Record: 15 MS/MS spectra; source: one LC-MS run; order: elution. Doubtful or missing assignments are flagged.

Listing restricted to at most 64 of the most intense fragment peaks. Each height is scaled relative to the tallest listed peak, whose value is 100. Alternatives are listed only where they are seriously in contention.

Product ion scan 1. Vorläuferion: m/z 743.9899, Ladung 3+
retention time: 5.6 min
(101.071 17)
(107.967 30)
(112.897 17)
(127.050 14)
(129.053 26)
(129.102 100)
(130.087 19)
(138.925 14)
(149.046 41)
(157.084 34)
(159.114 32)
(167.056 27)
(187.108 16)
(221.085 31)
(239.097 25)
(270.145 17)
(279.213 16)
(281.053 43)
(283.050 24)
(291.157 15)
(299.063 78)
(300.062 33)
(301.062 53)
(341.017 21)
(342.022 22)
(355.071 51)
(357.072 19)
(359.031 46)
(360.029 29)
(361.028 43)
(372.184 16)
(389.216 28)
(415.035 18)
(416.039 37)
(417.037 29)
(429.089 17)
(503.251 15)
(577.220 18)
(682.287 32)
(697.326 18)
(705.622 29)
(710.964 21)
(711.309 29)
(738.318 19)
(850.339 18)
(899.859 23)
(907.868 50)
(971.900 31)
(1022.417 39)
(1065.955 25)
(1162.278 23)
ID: VSTKDDEQSNEDNATANNQK with a sodium ion in place of a proton (+21.982 Da); the site is not settled 0.40
Labelled peaks: [(129.102, "y1-H2O"), (907.868, "y16++"), (1022.417, "y18++"), (159.114, "a2"), (971.900, "y17++"), (389.216, "y3"), (1065.955, "y19++"), (710.964, "y19+++"), (130.087, "y1-NH3"), (738.318, "parent-NH3+++"), (850.339, "y15++"), (101.071, "immonium Q"), (270.145, "b3-H2O"), (372.184, "y3-NH3"), (187.108, "b2"), (503.251, "y4")]

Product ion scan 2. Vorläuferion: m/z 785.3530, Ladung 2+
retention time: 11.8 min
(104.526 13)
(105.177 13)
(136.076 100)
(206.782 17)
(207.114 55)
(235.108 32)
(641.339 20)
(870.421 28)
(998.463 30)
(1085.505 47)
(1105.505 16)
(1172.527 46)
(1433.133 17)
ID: AYYSSGANDEVTHR 0.90
Error: +3.8 ppm
Intensity explained: 83%
Labelled peaks: [(136.076, "immonium Y"), (207.114, "a2"), (1085.505, "y10"), (1172.527, "y11"), (235.108, "b2"), (998.463, "y9"), (870.421, "y7"), (641.339, "y5")]

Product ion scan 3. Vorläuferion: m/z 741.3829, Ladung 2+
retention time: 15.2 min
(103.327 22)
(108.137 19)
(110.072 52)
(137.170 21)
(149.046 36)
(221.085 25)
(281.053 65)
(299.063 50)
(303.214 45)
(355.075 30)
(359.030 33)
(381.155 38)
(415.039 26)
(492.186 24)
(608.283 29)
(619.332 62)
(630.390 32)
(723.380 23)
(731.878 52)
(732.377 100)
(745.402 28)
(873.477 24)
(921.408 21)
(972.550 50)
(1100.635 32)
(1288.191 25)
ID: QDHQVQDLVDRK via the M+1 peak 0.99
Intensity explained: 53%
Labelled peaks: [(732.377, "parent-NH3++"), (619.332, "y10++"), (731.878, "parent-H2O++"), (110.072, "immonium H"), (972.550, "y8"), (303.214, "y2"), (381.155, "b3"), (630.390, "y5"), (608.283, "b5"), (873.477, "y7"), (492.186, "b4-NH3")]

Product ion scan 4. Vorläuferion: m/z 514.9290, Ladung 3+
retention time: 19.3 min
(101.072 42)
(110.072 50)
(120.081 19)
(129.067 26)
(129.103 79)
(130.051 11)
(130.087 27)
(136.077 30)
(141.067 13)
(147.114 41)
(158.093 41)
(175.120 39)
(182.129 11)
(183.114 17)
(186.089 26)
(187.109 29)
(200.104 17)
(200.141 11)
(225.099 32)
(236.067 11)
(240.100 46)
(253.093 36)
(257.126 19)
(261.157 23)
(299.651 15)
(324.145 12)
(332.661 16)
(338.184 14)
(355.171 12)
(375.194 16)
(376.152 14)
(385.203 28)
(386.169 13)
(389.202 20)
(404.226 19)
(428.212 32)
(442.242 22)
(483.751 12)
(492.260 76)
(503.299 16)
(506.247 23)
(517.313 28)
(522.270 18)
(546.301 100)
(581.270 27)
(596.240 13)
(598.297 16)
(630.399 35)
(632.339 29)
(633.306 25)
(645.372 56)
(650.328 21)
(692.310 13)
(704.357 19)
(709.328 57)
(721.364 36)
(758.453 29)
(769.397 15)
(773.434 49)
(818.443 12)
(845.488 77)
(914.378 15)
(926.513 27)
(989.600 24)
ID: LSHN(deam)QQLAQFNNK 0.85; or LSHNQ(deam)QLAQFNNK 0.10
Too few site-determining ions to place the modification firmly.
Error: +4.2 ppm
Intensity explained: 30%
Labelled peaks (best match): [(129.103, "y1-H2O"), (709.328, "b6"), (110.072, "immonium H"), (101.072, "immonium Q"), (147.114, "y1"), (721.364, "y6"), (581.270, "b5"), (130.087, "y1-NH3"), (633.306, "y5-NH3"), (261.157, "y2"), (650.328, "y5"), (120.081, "immonium F"), (522.270, "y4"), (183.114, "b2-H2O"), (375.194, "y3"), (338.184, "b3"), (692.310, "b6-NH3"), (355.171, "b6++")]

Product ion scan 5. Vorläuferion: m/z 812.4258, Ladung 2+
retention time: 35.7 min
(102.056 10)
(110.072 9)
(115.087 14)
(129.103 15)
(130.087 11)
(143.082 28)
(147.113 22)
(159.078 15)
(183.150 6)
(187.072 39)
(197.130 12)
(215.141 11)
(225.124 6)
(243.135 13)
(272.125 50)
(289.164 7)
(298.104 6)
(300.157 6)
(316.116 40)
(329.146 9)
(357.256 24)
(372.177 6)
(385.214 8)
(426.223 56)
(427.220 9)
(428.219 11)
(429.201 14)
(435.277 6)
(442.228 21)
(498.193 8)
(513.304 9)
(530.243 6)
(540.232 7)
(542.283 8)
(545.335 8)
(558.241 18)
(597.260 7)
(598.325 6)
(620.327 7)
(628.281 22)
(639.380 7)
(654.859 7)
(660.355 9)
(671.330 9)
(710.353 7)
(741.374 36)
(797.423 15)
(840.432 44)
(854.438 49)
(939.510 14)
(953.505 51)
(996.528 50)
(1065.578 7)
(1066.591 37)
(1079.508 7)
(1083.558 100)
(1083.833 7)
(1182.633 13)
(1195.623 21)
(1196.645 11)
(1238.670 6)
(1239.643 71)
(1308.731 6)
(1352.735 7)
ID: AAEIGVSGVVLSN(deam)HGGR 0.90
Error: -0.4 ppm
Intensity explained: 52%
Labelled peaks: [(1083.558, "y11"), (1239.643, "y13"), (426.223, "y4"), (272.125, "b3"), (996.528, "y10"), (840.432, "y8"), (741.374, "y7"), (143.082, "b2"), (628.281, "y6"), (442.228, "b5"), (115.087, "a2"), (939.510, "y9"), (1182.633, "y12"), (243.135, "internal EI"), (215.141, "internal EI-CO"), (102.056, "immonium E"), (110.072, "immonium H"), (385.214, "b4"), (542.283, "y11++"), (289.164, "y3"), (1352.735, "y14"), (620.327, "y13++"), (300.157, "internal EIG"), (225.124, "internal EI-H2O")]

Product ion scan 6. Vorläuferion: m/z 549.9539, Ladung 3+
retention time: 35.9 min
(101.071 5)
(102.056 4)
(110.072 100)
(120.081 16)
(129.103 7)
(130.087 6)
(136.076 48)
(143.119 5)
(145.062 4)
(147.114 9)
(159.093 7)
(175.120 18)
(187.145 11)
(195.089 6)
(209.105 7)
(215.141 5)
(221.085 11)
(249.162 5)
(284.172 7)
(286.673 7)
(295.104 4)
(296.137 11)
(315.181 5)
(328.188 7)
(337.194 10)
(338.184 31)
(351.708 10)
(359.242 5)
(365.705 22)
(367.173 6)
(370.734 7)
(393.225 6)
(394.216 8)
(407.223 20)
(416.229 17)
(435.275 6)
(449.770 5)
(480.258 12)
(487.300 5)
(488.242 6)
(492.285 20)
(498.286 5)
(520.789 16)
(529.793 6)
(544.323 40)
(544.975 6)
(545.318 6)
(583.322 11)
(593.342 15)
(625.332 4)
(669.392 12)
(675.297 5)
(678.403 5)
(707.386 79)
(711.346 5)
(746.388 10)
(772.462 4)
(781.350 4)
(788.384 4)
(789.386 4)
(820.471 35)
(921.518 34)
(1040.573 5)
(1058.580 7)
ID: YAHM(ox)VGLLYGIEHK via the M+1 peak 0.70
Labelled peaks: [(110.072, "immonium H"), (136.076, "immonium Y"), (583.322, "y5"), (746.388, "y6"), (147.114, "y1"), (129.103, "y1-H2O"), (284.172, "y2"), (130.087, "y1-NH3"), (675.297, "b6"), (102.056, "immonium E"), (789.386, "b7 iso1"), (788.384, "b7")]

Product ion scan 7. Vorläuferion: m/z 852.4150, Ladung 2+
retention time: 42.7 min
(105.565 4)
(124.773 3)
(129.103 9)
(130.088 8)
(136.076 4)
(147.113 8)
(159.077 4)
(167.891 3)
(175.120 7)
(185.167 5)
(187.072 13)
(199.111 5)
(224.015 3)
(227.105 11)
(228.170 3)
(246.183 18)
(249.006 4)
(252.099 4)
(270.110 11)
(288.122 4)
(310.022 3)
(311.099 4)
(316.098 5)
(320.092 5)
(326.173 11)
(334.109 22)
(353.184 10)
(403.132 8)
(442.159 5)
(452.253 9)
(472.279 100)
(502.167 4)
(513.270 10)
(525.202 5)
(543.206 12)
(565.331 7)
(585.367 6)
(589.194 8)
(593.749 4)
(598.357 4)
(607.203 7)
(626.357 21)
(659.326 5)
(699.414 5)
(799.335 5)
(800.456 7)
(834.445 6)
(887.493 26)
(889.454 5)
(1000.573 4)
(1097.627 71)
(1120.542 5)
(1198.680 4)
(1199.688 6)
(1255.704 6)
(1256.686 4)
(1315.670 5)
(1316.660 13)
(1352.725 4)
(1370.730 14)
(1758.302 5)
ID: DAM(ox)N(deam)GTPLSTNIPEVK 0.90
Error: +4.2 ppm
Intensity explained: 74%
Labelled peaks: [(472.279, "y4"), (1097.627, "y10"), (887.493, "y8"), (334.109, "b3"), (626.357, "internal PLSTNI"), (246.183, "y2"), (1370.730, "y13"), (187.072, "b2"), (543.206, "b6-CH4SO"), (326.173, "internal PEV"), (227.105, "internal PE"), (270.110, "b3-CH4SO"), (513.270, "internal PLSTN"), (129.103, "y1-H2O"), (589.194, "b6-H2O"), (147.113, "y1"), (130.088, "y1-NH3"), (607.203, "b6"), (800.456, "y7"), (585.367, "y5"), (1255.704, "y12"), (442.159, "b5-CH4SO"), (320.092, "internal M(ox)N(deam)G"), (799.335, "b8-H2O"), (699.414, "y6"), (316.098, "b3-H2O"), (199.111, "internal TP"), (159.077, "a2"), (1352.725, "y13-H2O"), (1000.573, "y9"), (1198.680, "y11")]

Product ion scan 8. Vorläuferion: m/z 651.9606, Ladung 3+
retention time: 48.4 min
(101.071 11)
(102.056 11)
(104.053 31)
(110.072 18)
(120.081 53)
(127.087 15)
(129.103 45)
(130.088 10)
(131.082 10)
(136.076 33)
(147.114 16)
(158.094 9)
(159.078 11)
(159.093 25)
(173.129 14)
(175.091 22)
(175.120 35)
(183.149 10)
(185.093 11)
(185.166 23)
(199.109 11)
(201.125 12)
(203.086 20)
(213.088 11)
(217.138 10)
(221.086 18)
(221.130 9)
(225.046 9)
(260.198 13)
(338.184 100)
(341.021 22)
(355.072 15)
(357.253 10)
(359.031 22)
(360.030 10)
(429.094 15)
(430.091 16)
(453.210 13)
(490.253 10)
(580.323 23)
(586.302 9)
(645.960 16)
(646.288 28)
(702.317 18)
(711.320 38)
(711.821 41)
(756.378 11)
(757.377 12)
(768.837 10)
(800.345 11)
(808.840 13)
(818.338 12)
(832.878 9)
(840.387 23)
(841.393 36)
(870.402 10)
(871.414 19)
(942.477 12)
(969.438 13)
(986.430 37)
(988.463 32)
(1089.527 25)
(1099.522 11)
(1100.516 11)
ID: GTMKDPIIIESYDDYR with a calcium ion in place of two protons (+37.947 Da); the site is not settled 0.90
Labelled peaks: [(338.184, "y2"), (711.821, "y11++ iso1"), (711.320, "y11++"), (175.120, "y1"), (136.076, "immonium Y"), (104.053, "immonium M"), (646.288, "parent-NH3+++"), (702.317, "y11-H2O++"), (645.960, "parent-H2O+++"), (453.210, "y3"), (808.840, "b14++"), (818.338, "y6"), (800.345, "b14-NH3++"), (159.078, "b2"), (131.082, "a2"), (768.837, "y12++"), (158.094, "y1-NH3"), (832.878, "y13++")]

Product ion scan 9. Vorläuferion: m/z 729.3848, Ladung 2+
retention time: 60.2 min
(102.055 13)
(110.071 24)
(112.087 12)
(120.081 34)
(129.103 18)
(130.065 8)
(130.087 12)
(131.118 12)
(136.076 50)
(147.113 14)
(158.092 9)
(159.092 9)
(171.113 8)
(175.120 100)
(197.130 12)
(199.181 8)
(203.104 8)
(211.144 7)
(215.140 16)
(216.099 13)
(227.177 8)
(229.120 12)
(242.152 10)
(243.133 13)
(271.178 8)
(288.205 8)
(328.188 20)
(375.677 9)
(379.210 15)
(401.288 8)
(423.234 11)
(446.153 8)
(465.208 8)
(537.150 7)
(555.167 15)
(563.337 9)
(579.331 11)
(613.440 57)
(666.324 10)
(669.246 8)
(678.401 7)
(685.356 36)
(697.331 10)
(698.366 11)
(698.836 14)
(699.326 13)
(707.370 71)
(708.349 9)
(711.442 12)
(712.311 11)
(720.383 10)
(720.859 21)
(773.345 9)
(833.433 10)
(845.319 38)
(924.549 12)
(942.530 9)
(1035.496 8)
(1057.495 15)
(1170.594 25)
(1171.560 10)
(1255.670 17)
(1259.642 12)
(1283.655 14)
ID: TTYENVDLVLIR + a sodium ion in place of a proton (+21.982 Da) (site open) 0.30
Labelled peaks: [(175.120, "y1"), (613.440, "y5"), (136.076, "immonium Y"), (845.319, "b7"), (328.188, "internal VDL"), (1255.670, "y10"), (1057.495, "b9"), (1283.655, "b11"), (924.549, "y8-NH3"), (711.442, "y6-NH3"), (112.087, "immonium R-NH3"), (720.383, "parent-H2O++"), (158.092, "y1-NH3"), (203.104, "b2"), (271.178, "y2-NH3"), (288.205, "y2"), (401.288, "y3")]

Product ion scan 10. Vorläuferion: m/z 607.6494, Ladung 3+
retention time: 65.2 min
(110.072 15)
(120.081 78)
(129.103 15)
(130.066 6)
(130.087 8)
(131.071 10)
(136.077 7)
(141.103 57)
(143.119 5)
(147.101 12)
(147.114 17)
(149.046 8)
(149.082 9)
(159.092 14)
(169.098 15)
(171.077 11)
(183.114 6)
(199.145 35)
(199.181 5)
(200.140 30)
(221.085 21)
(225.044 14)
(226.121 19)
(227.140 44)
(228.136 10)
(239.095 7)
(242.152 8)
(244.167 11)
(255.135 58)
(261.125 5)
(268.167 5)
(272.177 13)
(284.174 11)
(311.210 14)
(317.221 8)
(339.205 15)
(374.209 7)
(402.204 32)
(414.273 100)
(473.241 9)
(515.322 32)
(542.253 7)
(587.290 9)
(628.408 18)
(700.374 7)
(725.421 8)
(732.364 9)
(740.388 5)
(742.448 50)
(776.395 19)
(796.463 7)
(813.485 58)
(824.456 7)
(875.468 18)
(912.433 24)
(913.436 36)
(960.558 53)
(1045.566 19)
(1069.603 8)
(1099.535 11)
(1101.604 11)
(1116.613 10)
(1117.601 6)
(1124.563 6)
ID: LFN(deam)GASNVM(ox)GGSVVLNPK 0.20; or LFNGASN(deam)VM(ox)GGSVVLNPK 0.05
Labelled peaks (best match): [(120.081, "immonium F"), (813.485, "y8"), (227.140, "y2-NH3"), (147.114, "y1"), (129.103, "y1-H2O"), (244.167, "y2"), (1116.613, "y11"), (130.087, "y1-NH3"), (796.463, "y8-NH3")]

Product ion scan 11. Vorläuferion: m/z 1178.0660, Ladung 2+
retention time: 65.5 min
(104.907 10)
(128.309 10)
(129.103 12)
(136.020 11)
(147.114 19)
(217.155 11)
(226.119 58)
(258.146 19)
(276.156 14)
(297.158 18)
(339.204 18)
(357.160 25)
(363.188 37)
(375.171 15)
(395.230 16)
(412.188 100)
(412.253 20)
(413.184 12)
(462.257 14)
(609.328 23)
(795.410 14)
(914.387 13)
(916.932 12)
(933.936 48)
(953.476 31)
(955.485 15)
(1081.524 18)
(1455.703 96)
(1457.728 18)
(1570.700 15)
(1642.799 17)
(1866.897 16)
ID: VGISMPQADPNYQGTWFVSEK via the M+1 peak 0.99
Intensity explained: 64%
Labelled peaks: [(1455.703, "y12"), (226.119, "internal PQ"), (933.936, "y16++"), (363.188, "y3"), (953.476, "y8"), (357.160, "internal MPQ"), (609.328, "y5"), (258.146, "y2-H2O"), (147.114, "y1"), (1081.524, "y9"), (297.158, "internal PQA"), (339.204, "b4-H2O"), (1866.897, "y16"), (1570.700, "y13"), (462.257, "y4"), (795.410, "y6"), (276.156, "y2"), (129.103, "a2")]

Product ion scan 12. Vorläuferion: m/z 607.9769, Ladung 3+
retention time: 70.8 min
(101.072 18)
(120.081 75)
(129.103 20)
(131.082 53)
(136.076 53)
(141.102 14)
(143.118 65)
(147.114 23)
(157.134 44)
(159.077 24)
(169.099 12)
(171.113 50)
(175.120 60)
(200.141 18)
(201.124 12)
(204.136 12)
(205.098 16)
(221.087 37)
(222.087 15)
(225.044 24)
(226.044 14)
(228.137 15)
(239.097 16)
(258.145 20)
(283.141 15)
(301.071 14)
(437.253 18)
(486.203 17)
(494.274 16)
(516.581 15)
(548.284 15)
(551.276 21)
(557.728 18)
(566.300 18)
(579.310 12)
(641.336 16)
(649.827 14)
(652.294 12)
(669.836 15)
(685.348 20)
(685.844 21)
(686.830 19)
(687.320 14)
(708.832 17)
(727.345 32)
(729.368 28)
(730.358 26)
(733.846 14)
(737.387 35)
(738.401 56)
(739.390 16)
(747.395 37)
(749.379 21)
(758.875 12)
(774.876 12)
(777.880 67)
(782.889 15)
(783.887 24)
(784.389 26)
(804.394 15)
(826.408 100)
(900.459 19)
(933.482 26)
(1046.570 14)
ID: unidentified

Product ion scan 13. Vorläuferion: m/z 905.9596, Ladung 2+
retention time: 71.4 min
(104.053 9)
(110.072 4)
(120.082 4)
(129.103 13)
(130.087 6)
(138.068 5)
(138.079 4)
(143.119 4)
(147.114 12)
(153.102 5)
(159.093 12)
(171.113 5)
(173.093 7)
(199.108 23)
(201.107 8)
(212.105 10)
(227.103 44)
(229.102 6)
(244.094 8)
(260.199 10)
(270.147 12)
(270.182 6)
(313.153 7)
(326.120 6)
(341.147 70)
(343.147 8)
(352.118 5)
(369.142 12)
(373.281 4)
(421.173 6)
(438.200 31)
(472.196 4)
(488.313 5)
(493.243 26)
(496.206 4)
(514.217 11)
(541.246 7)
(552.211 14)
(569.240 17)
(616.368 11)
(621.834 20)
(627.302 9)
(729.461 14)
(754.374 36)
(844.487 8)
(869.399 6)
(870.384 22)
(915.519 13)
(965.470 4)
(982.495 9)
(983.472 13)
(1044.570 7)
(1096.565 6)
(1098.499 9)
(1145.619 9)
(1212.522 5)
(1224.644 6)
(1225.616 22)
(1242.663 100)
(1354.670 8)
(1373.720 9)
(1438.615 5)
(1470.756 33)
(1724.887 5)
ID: PENPMPTEADIQDILK 0.90
Error: +12.6 ppm
Intensity explained: 71%
Labelled peaks: [(1242.663, "y11"), (341.147, "b3"), (227.103, "b2"), (1470.756, "y13"), (438.200, "b4"), (199.108, "a2"), (1225.616, "y11-NH3"), (621.834, "y11++"), (569.240, "b5"), (552.211, "b5-NH3"), (729.461, "y6"), (129.103, "y1-H2O"), (915.519, "y8"), (147.114, "y1"), (514.217, "internal PTEAD"), (616.368, "y5"), (212.105, "internal NP"), (260.199, "y2"), (627.302, "internal PTEADI"), (1373.720, "y12"), (1145.619, "y10"), (104.053, "immonium M"), (244.094, "internal EN"), (343.147, "internal NPM"), (201.107, "internal PM-CO"), (844.487, "y7"), (541.246, "a5"), (1044.570, "y9"), (313.153, "a3"), (229.102, "internal PM"), (1224.644, "y11-H2O"), (421.173, "b4-NH3"), (130.087, "y1-NH3"), (488.313, "y4"), (1438.615, "b13"), (373.281, "y3")]

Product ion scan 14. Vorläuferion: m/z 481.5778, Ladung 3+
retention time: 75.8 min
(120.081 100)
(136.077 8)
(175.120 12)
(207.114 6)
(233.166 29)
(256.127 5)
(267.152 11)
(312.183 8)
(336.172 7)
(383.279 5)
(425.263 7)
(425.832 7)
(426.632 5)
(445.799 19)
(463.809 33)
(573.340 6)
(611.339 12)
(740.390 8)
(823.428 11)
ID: FIFFM(ox)EWIHR via the M+1 peak 0.99
Intensity explained: 62%
Labelled peaks: [(120.081, "immonium F"), (233.166, "a2"), (611.339, "y4"), (175.120, "y1"), (823.428, "y6-CH4SO"), (740.390, "y5"), (312.183, "y2"), (425.263, "y3")]

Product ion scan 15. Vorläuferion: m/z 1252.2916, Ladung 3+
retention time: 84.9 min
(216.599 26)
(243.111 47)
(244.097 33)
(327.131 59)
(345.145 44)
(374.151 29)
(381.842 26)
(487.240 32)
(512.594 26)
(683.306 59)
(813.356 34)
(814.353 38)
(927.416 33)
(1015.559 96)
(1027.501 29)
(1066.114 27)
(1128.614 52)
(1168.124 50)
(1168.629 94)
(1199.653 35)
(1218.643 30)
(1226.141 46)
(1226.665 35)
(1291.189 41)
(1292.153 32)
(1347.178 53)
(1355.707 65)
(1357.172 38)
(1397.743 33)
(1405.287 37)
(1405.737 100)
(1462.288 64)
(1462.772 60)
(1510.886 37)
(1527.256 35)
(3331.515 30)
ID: ENTLN(deam)QMLVEMDGFTPADHVVVLAGTNRPDILDK via the M+1 peak 0.45; or ENTLNQ(deam)MLVEMDGFTPADHVVVLAGTNRPDILDK via the M+1 peak 0.10; or ENTLNQMLVEMDGFTPADHVVVLAGTNRPDILDK via the M+2 peak 0.05
A deamidated peptide is hard to tell from a heavier isotope of the unmodified one.
Labelled peaks (best match): [(1015.559, "y19++"), (1168.629, "y22++ iso1"), (1355.707, "y25++"), (683.306, "b6-H2O"), (327.131, "b3-H2O"), (1347.178, "y25-NH3++"), (1128.614, "y10"), (1168.124, "y22++"), (345.145, "b3"), (1291.189, "y24++"), (814.353, "b7-H2O"), (1510.886, "y14"), (1199.653, "y11"), (1527.256, "y28++"), (927.416, "b8-H2O"), (244.097, "b2"), (1027.501, "b9-NH3")]

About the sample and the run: Species of origin: Saccharomyces cerevisiae. The sample: material: mitochondria; genotype: wild type; method: Orbitrap Exploris 480, DDA positive mode. The peptides result from digestion with trypsin. Fragmented by HCD.